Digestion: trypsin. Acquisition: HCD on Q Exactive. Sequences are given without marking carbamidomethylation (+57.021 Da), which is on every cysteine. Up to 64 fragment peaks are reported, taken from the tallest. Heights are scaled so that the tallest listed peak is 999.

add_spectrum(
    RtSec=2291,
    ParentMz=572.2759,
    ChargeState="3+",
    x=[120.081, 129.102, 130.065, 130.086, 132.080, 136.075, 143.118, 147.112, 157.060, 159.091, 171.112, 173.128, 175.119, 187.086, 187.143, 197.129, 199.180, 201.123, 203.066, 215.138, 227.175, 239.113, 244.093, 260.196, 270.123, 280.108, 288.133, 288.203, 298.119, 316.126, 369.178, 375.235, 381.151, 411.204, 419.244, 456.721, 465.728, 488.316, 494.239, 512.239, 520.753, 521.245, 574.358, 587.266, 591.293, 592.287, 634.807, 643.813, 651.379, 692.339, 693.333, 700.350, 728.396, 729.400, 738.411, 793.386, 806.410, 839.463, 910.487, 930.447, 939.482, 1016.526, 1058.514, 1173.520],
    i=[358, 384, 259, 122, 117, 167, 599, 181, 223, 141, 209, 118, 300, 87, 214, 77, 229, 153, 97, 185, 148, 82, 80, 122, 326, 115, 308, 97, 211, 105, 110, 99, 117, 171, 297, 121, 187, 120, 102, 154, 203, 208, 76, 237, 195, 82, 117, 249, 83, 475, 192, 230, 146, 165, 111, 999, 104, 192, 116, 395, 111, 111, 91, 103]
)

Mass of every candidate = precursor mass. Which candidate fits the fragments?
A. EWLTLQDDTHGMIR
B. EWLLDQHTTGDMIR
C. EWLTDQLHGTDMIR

B, peptide EWLLDQHTTGDMIR.

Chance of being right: 0.90
Annotated peaks: 793.39 [y7+]; 692.34 [y6+]; 930.45 [y8+]; 288.13 [a2+]; 175.12 [y1+]; 419.24 [y3+]; 643.81 [y11++]; 587.27 [y10++]; 700.35 [y12++]; 199.18 [internal LL-CO]; 298.12 [b2-H2O+]; 521.25 [y9-NH3++]; 520.75 [y9-H2O++]; 591.29 [y5+]; 465.73 [y8++]; 411.20 [b3-H2O+]; 512.24 [b8++]; 227.18 [internal LL]; 159.09 [imm(W)]; 456.72 [y8-H2O++]; 381.15 [internal DQH]; 634.81 [y11-H2O++]; 316.13 [b2+]; 1173.52 [y10+]; 494.24 [internal LDQH]; 288.20 [y2+]; 1058.51 [y9+]; 239.11 [internal HT]; 244.09 [internal DQ]